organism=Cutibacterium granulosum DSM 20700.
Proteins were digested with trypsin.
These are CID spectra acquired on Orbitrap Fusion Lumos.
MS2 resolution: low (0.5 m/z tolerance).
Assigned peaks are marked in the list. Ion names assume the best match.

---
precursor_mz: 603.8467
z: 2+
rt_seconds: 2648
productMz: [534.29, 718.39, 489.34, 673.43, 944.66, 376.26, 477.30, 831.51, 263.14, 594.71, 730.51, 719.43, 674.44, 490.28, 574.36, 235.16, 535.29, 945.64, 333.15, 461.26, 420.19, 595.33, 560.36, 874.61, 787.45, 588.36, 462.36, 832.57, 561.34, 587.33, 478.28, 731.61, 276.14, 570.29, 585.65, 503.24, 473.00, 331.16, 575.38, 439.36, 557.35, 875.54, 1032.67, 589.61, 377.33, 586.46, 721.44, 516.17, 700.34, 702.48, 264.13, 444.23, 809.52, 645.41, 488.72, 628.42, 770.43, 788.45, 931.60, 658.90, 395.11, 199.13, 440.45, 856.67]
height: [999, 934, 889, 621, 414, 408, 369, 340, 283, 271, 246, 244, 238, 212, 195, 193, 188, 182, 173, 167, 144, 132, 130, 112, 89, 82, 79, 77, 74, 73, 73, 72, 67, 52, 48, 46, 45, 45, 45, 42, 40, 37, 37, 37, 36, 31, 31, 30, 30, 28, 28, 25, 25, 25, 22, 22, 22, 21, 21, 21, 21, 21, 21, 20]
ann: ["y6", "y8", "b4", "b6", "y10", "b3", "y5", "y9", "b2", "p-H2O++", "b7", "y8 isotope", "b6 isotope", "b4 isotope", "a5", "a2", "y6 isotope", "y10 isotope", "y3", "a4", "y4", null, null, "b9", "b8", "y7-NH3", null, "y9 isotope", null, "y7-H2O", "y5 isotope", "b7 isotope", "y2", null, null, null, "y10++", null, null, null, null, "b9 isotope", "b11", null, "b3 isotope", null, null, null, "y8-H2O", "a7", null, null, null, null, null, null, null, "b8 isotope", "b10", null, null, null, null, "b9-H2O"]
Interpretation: YVLIIAGGSGTR
How sure: 99%
Modified residues: none
Explained intensity: 89%
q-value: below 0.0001
Protein match: Mannose-1-phosphate guanylyltransferase (H641_06955, U1EWD7)
Precursor neutral mass: 1205.679 Da